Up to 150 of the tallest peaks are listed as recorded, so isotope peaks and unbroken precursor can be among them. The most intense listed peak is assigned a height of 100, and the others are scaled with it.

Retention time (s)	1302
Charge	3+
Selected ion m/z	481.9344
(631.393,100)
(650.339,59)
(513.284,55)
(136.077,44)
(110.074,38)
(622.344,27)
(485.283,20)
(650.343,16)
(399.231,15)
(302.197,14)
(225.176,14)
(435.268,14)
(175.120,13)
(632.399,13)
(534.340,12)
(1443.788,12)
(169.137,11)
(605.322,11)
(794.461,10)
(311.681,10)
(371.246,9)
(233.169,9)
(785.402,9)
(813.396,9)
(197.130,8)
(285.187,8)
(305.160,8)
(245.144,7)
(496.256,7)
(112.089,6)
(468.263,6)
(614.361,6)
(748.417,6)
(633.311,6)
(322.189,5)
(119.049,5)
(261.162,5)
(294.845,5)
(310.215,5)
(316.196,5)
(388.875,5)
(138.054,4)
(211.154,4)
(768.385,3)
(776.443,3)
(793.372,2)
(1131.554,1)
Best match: RLENHYPVLFR, near certain
Modifications: none
Elemental formula: C67H102N20O16
Calculated monoisotopic mass: 1442.7783 Da
Precursor error: +2.1 ppm
Share of listed intensity explained: 78%
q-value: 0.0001
Precursor neutral mass: 1442.781 Da
Peak identities: 175.120 [y1], 322.189 [y2], 435.268 [y3], 534.340 [y4], 631.393 [y5], 316.196 [y5++], 794.461 [y6], 399.231 [b3], 513.284 [b4], 650.339 [b5], 813.396 [b6], 305.160 [y2-NH3], 614.361 [y5-NH3], 496.256 [b4-NH3], 633.311 [b5-NH3], 371.246 [a3], 485.283 [a4], 622.344 [a5], 785.402 [a6], 1443.788 [precursor], 197.130 [int PV], 261.162 [int LF], 310.215 [int PVL], 110.074 [H immonium], 136.077 [Y immonium], 632.399 [y5 13C]

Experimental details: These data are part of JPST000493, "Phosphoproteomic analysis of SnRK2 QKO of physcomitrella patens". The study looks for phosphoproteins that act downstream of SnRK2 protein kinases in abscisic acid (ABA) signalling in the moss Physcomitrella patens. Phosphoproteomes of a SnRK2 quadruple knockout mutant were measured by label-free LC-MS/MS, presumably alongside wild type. Experimental condition: organism: Physcomitrella patens. The digestion used trypsin. Instrument | TripleTOF 5600.